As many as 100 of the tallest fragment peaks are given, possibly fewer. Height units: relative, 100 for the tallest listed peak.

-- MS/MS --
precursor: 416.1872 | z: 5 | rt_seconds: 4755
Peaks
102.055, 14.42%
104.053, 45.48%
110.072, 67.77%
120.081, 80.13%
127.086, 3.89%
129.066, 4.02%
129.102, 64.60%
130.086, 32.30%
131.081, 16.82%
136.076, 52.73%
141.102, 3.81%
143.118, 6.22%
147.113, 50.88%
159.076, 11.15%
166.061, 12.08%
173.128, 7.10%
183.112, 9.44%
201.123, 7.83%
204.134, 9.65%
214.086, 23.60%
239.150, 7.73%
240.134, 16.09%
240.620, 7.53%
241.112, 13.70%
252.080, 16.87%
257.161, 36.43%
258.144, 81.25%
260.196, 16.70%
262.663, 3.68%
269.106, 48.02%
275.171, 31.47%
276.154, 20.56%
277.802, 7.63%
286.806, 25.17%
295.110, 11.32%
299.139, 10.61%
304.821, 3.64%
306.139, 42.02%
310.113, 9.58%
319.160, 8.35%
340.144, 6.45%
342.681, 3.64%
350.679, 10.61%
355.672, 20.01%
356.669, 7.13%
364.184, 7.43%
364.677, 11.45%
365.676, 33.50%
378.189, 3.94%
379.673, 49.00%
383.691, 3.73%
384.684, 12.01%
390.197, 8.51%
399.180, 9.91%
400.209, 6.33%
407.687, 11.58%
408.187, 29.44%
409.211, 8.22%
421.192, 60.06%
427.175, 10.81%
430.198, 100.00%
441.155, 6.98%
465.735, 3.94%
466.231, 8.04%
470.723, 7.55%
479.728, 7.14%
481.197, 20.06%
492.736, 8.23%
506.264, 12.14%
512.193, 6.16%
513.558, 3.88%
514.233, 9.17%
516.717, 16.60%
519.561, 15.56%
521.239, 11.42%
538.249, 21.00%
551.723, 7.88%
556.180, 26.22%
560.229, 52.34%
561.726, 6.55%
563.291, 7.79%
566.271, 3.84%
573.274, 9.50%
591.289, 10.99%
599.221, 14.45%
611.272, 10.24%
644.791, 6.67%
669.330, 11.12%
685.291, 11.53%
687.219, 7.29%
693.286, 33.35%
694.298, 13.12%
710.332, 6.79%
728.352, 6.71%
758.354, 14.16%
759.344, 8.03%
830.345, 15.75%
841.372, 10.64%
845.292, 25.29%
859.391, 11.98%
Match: MHARDFTVSAMHGDMDQK - near certain, 99%
Modified residues: none; Formula: C85H133N27O28S3; Calculated monoisotopic mass: 2075.8975 Da; Error: +1.0 ppm; From protein: Eukaryotic initiation factor 4A-I (EIF4A1, P60842); Residues: 292-309; Order taken from the database: M1-H2, R4-D5, G13-D14
Fragment annotation: 104.053 [immonium M]; 110.072 [immonium H]; 120.081 [immonium F]; 129.102 [y1-H2O]; 130.086 [y1-NH3]; 131.081 [internal SA-CO]; 147.113 [y1]; 159.076 [internal SA]; 173.128 [internal TV-CO]; 183.112 [internal TV-H2O]; 201.123 [internal TV]; 241.112 [a2]; 257.161 [y2-H2O]; 258.144 [y2-NH3]; 269.106 [b2]; 275.171 [y2]; 306.139 [b5++]; 310.113 [internal HGD]; 340.144 [b3]; 379.673 [b6++]; 390.197 [y3]; 421.192 [b7-H2O++]; 427.175 [internal SAMH]; 430.198 [b7++]; 441.155 [internal MHGD]; 470.723 [b8-H2O++]; 479.728 [b8++]; 481.197 [y8++]; 516.717 [y9++]; 519.561 [b14+++]; 521.239 [y4]; 551.723 [y10-NH3++]; 560.229 [y10++]; 611.272 [b5]; 693.286 [y6]; 830.345 [y7]; 841.372 [b7-H2O]; 859.391 [b7]

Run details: Sample species: Homo sapiens. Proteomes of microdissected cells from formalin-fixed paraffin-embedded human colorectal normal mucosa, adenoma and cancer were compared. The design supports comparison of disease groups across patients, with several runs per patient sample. Recorded for this sample: material: colorectal tissue, microdissected cells (FFPE); clinical group: adenoma. Digestion was done with trypsin. Fragmentation was done with HCD.